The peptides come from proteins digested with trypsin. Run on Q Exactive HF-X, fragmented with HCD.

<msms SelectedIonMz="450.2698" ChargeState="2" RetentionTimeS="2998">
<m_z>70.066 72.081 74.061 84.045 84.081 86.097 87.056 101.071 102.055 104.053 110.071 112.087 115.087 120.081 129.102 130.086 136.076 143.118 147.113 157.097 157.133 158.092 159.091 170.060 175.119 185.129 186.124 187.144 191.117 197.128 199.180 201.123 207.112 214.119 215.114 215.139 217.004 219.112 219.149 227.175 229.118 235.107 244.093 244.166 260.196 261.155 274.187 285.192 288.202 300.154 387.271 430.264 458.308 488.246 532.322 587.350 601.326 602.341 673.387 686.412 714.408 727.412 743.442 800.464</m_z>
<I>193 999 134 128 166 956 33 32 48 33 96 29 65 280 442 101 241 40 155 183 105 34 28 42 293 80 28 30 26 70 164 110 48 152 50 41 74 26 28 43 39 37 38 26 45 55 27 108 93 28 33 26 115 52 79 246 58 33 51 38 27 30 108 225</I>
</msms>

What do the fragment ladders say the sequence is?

At charge 2+, a precursor m/z of 450.2698 gives a neutral mass of 898.525 Da.

Reading from the C-terminal end, the y series starts at water plus a proton (19.018):
y1 175.119: +156.101 = R
y2 274.187: +99.068 = V
y3 387.271: +113.084 = L/I
y4 458.308: +71.037 = A
y5 587.350: +129.042 = E
y6 686.412: +99.062 = V
y7 743.442: +57.030 = G
y8 800.464: +57.022 = G
The gap from the last y ion to the whole peptide (MH+) is 99.07, which corresponds to V

b series, N-terminal end first, starting from the mass of a proton (1.007):
b? 157.097: +156.090 = a gap (could be R, or G + V, in either order)
b? 214.119: +57.022 = G

The peptide in the match is VGGVEALVR, at 898.524 Da by calculation. Caveat: nothing in these steps tells L from I.

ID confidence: 99%
Assigned peaks:
mz,ion
72.081,imm(V)
84.045,imm(E-H2O)
86.097,imm(L/I)
102.055,imm(E)
112.087,imm(R-NH3)
129.102,a2+
157.097,b2+
157.133,internal AL-CO
158.092,y1-NH3+
175.119,y1+
185.129,internal AL
186.124,a3+
201.123,internal VE-CO
214.119,b3+
229.118,internal VE
274.187,y2+
300.154,internal VEA
387.271,y3+
458.308,y4+
587.350,y5+
686.412,y6+
743.442,y7+
800.464,y8+